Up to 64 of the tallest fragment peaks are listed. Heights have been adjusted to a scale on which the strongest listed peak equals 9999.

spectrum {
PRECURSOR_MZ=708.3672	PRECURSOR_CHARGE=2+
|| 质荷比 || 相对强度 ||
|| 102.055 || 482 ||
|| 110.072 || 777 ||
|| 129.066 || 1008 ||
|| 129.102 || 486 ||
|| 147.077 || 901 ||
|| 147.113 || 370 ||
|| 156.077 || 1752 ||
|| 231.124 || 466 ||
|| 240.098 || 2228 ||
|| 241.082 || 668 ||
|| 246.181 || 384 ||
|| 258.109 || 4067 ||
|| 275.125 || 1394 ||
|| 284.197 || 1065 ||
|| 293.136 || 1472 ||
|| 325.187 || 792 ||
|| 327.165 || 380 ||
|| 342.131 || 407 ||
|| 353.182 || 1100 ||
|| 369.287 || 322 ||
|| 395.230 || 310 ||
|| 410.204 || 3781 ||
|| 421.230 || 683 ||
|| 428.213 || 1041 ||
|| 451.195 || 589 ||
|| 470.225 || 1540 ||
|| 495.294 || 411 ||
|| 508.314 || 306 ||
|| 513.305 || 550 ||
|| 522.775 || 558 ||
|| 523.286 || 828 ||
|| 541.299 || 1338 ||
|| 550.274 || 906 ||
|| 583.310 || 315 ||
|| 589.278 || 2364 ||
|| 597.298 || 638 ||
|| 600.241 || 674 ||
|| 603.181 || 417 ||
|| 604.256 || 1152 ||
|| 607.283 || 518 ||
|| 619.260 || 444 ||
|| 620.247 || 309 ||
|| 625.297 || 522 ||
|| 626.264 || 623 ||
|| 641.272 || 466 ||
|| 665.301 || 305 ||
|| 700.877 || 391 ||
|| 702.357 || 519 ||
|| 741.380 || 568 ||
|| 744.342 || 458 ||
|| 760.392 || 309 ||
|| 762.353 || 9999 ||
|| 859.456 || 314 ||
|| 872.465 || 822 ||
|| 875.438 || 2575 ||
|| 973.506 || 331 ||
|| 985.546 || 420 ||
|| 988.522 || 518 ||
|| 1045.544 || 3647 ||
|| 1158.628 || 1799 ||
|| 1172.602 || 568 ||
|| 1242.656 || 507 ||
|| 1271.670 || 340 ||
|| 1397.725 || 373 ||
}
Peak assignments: y6 (762.35); b2 (258.11); b4-H2O (410.20); y9 (1045.54); y7 (875.44); b2-H2O (240.10); y10 (1158.63); y1 (156.08); int. PDEK (470.23); y2 (293.14); y2-H2O (275.13); b5 (541.30); b3-H2O (353.18); int. IGL (284.20); b4 (428.21); y4 (550.27); b5-H2O (523.29); Imm-H (110.07); y3 (421.23); b2-NH3 (241.08); a5 (513.31); y8 (988.52); int. PDEKH (607.28); b11-H2O (1242.66); a1 (102.06); y6-H2O (744.34); int. PDE (342.13); y5 (665.30)
Peptide: EQIGLIPDEKHH
Estimated confidence: very high, 99%
Next best: none in contention
Mods: none
Formula: C62H98N18O20
Theoretical neutral mass: 1414.7205 Da
Precursor mass error: -0.4 ppm
Explained intensity: 70%
Observed mass: 1414.720 Da
Peptide ends: one end was not made by the enzyme

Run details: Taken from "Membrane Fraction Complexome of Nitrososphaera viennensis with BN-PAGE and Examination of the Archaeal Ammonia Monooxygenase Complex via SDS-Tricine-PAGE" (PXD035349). The sample was sourced from Nitrososphaera viennensis EN76. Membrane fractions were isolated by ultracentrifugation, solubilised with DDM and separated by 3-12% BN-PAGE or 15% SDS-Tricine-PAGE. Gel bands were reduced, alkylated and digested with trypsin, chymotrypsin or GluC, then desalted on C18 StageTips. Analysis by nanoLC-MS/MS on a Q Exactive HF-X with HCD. Sample conditions: strain: EN76; material: membrane fraction; medium: freshwater medium with ammonium chloride and pyruvate; setting: continuous bioreactor culture; extract: n-dodecyl-beta-D-maltoside solubilised membrane proteins, gel bands. The sample was digested using trypsin. Fragments with a clear isotope pattern were recalculated as singly charged ions.